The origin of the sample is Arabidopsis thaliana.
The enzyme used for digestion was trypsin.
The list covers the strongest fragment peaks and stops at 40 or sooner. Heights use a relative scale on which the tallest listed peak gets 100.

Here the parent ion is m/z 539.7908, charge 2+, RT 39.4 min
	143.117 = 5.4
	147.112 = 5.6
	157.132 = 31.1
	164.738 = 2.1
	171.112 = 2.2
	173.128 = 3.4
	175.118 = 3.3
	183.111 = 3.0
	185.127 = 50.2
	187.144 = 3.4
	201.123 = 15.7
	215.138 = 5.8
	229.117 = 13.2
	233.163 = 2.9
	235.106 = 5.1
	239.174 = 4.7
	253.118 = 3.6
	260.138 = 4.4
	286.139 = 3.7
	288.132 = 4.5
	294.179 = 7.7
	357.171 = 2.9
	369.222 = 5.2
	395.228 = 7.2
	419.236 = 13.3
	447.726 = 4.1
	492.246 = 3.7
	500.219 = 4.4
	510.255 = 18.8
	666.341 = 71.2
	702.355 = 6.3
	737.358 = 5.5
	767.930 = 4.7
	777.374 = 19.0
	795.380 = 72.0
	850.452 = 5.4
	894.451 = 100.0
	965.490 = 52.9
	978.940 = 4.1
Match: IAVEGVDTFK [0.99]
Formula: C49H79N11O16
Theoretical neutral mass: 1077.5706 Da
Precursor error: -3.3 ppm
Backbone bonds with an ion: 8 of 9
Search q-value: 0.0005
Observed mass: 1077.567 Da
Peak labels: 143.117 is int. AV-CO; 147.112 is y1; 157.132 is a2; 171.112 is int. AV; 185.127 is b2; 201.123 is int. VE-CO; 229.117 is int. VE; 286.139 is int. VEG; 294.179 is y2; 395.228 is y3; 447.726 is y8²⁺; 492.246 is y4-H2O; 510.255 is y4; 666.341 is y6; 777.374 is y7-H2O; 795.380 is y7; 894.451 is y8; 965.490 is y9